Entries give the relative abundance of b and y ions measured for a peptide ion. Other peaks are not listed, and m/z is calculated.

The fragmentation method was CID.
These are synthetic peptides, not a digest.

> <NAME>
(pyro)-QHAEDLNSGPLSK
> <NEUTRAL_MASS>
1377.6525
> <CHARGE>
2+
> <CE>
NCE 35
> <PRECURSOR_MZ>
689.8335
Peak m/z	Intensity	assignment
234.145	14	y2
249.098	50	b2
320.135	39	b3
347.229	2	y3
444.282	25	y4
449.178	38	b4
501.303	35	y5
564.205	100	b5
588.335	54	y6
616.781	4	b12^2
677.289	35	b6
702.378	65	y7
791.332	40	b7
815.462	56	y8
878.364	21	b8
930.489	76	y9
935.385	15	b9
1032.438	2	b10
1059.532	45	y10
1130.569	53	y11
1145.522	29	b11
1232.554	7	b12
//

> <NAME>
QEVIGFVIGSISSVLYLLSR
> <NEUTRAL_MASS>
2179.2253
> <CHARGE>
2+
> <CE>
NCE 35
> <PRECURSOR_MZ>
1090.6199
Peak m/z	Intensity	assignment
357.177	6	b3
375.235	8	y3
470.261	5	b4
488.319	11	y4
527.282	5	b5
575.845	5	y10^2
619.361	6	y11^2
647.872	6	y12^2
651.382	22	y5
674.351	11	b6
704.414	5	y13^2
753.948	3	y14^2
764.466	30	y6
773.419	21	b7
827.482	10	y15^2
855.993	8	y16^2
863.535	16	y7
886.503	25	b8
912.535	13	y17^2
943.525	24	b9
950.567	27	y8
962.069	13	y18^2
1026.591	92	y19^2
1030.557	13	b10
1037.599	65	y9
1143.641	10	b11
1150.683	25	y10
1230.673	8	b12
1237.715	36	y11
1294.737	100	y12
1317.705	8	b13
1407.821	56	y13
1416.773	5	b14
1506.889	35	y14
1529.857	10	b15
1653.957	10	y15
1692.921	6	b16
1710.979	22	y16
1806.005	5	b17
1824.063	8	y17
1919.089	5	b18
//

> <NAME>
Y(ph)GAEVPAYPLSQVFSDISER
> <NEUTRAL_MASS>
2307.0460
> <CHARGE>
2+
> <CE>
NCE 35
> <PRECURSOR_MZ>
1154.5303
Peak m/z	Intensity	assignment
372.096	2	b3
391.194	4	y3
501.138	7	b4
504.278	6	y4
600.207	20	b5
619.305	4	y5
689.354	3	y12^2
697.259	2	b6
706.337	10	y6
768.296	7	b7
770.886	4	y13^2
853.405	16	y7
854.931	31	y15^2
904.465	29	y16^2
931.360	49	b8
952.473	8	y8
968.986	3	y17^2
1004.505	2	y18^2
1028.412	1	b9
1080.532	9	y9
1141.497	4	b10
1167.564	9	y10
1228.529	2	b11
1280.648	2	y11
1356.587	3	b12
1377.701	100	y12
1455.656	8	b13
1540.764	18	y13
1602.724	6	b14
1611.801	5	y14
1689.756	2	b15
1708.854	89	y15
1804.783	2	b16
1807.922	2	y16
1917.867	4	b17
//

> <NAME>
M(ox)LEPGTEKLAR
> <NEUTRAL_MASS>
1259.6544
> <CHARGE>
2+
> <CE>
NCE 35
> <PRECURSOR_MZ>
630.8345
Peak m/z	Intensity	assignment
246.156	1	y2
261.127	15	b2
308.692	2	y5^2
359.240	5	y3
387.727	1	y7^2
390.169	30	b3
436.253	17	y8^2
487.222	5	b4
500.775	10	y9^2
508.260	2	b9^2
543.779	2	b10^2
544.244	3	b5
557.317	3	y10^2
616.378	15	y5
717.425	2	y6
774.334	4	b7
871.500	100	y8
1000.542	11	y9
1015.513	2	b9
1086.550	3	b10
1113.626	2	y10
//

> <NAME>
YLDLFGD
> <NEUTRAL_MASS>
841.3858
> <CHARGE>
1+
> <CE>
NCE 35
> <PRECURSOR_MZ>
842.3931
Peak m/z	Intensity	assignment
277.155	6	b2
338.135	4	y3
392.182	43	b3
451.219	5	y4
505.266	27	b4
566.246	8	y5
652.334	100	b5
679.330	1	y6
709.356	34	b6
//

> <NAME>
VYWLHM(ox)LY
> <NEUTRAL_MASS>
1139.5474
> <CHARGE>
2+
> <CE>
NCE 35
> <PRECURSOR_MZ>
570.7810
Peak m/z	Intensity	assignment
182.081	29	y1
263.139	26	b2
290.133	5	y4^2
295.165	9	y2
350.184	2	b5^2
423.702	8	b6^2
439.715	57	y6^2
442.201	8	y3
449.218	14	b3
480.244	100	b7^2
521.247	9	y7^2
562.302	32	b4
579.260	12	y4
692.344	21	y5
699.361	6	b5
846.397	11	b6
878.423	99	y6
959.481	79	b7
1041.486	4	y7
//

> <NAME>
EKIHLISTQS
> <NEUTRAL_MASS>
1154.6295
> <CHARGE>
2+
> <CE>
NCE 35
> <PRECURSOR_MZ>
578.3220
Peak m/z	Intensity	assignment
234.108	15	y2
258.145	2	b2
335.156	8	y3
371.229	10	b3
422.188	42	y4
449.753	1	y8^2
461.771	9	b8^2
508.288	56	b4
513.801	9	y9^2
525.801	61	b9^2
535.272	26	y5
621.372	23	b5
648.356	15	y6
734.456	100	b6
785.415	15	y7
821.488	12	b7
898.499	13	y8
922.536	12	b8
//